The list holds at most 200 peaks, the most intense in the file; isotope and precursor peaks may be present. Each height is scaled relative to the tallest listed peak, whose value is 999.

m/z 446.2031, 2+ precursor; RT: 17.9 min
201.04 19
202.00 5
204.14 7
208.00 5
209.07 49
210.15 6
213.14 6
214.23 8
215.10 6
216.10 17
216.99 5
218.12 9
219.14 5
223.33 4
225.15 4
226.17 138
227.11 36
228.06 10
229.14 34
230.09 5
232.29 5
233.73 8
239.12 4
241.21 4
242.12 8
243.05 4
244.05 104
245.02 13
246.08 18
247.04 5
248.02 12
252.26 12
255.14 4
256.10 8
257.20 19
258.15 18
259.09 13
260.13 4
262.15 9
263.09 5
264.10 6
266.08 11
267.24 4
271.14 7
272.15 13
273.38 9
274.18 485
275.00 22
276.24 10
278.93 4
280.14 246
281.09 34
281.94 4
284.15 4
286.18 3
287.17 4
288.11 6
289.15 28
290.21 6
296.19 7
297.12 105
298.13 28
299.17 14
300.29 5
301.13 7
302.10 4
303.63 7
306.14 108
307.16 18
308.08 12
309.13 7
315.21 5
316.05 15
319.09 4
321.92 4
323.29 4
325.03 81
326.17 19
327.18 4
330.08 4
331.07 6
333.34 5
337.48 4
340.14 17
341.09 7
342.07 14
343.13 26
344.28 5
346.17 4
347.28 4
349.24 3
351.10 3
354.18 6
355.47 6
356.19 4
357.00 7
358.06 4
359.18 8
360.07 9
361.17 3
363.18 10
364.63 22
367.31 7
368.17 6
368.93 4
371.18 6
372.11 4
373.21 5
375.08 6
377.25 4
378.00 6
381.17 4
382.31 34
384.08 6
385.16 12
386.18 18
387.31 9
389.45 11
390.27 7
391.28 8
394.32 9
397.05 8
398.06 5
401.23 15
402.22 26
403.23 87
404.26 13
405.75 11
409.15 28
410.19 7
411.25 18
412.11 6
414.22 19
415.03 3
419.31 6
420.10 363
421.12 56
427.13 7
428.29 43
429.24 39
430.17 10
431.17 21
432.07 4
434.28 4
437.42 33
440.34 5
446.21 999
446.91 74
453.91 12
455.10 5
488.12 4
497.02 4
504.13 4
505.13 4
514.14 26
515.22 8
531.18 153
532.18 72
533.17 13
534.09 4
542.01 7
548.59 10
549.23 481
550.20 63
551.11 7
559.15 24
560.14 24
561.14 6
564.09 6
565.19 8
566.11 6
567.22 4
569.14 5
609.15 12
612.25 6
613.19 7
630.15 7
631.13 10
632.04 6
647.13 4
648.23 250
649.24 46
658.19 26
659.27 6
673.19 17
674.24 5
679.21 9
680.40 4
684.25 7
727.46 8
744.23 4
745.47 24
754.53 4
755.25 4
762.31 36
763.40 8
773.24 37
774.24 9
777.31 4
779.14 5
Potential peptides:
1) ENVENMR - probable, 95%
PTMs: none
Molecular formula: C34H58N12O14S
Precursor error: +0.0 ppm
Intensity explained: 32%
Cleavages seen: 5 of 6
Observed mass: 890.392 Da
Assigned peaks:
ion	m/z
a2	216.10
b2-H2O	226.17
b2	244.05
y2	306.14
b3-H2O	325.03
b3	343.13
y3-NH3	403.23
y3-NH3 13C	404.26
y3	420.10
y3 13C	421.12
y4	549.23
y4 13C	550.20
y5	648.23
y5 13C	649.24
y6	762.31
y6 13C	763.40

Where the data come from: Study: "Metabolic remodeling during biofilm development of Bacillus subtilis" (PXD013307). This sample is of Bacillus subtilis subsp. subtilis NCIB 3610 = ATCC 6051 = DSM 10 origin. Recorded for this sample: strain: NCIB 3610; material: pellicle biofilm cells; time: 32 h. Protease used: trypsin. Note that fragmentation was by HCD. Low-resolution MS/MS; allow 0.5 m/z on fragment masses.